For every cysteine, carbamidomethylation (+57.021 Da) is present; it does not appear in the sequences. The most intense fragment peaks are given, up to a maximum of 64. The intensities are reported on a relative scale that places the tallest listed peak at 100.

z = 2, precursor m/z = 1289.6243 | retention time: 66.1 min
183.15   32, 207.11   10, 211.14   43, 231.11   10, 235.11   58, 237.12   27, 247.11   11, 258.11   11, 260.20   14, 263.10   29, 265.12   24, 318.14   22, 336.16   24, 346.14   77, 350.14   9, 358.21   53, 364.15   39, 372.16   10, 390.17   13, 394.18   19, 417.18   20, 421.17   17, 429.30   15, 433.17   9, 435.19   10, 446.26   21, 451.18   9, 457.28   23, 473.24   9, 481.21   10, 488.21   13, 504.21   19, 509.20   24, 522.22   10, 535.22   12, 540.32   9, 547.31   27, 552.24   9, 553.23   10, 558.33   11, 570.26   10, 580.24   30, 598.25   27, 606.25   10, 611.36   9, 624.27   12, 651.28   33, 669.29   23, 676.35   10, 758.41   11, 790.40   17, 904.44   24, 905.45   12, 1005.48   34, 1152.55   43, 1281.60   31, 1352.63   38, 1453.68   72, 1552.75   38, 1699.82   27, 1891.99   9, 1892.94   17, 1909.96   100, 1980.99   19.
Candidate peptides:
1. DFTYAAPLFVTAEFTNNETGEIK, 98%
Modified residues: none | Theoretical neutral mass: 2577.2275 Da | Mass error: +2.5 ppm | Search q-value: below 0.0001 | Protein's organism: Streptomyces peucetius
What each peak is: 183.15 internal PL-CO; 211.14 internal PL; 235.11 a2; 237.12 internal TY-CO; 247.11 internal TY-H2O; 260.20 y2; 263.10 b2; 265.12 internal TY; 336.16 a3; 346.14 b3-H2O; 358.21 internal PLF; 364.15 b3; 446.26 y4; 457.28 internal PLFV; 509.20 b4-H2O; 547.31 y5; 558.33 internal PLFVT; 570.26 a5; 580.24 b5-H2O; 598.25 b5; 651.28 b6-H2O; 669.29 b6; 676.35 y6; 790.40 y7; 904.44 y8; 1005.48 y9; 1152.55 y10; 1281.60 y11; 1352.63 y12; 1453.68 y13; 1552.75 y14; 1699.82 y15; 1892.94 y17-NH3; 1909.96 y17; 1980.99 y18

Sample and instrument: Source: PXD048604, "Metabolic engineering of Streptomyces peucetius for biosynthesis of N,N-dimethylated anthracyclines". Species sampled: Streptomyces peucetius subsp. caesius. enzyme=trypsin. For these measurements the instrument was Q Exactive HF and fragmentation was done by HCD.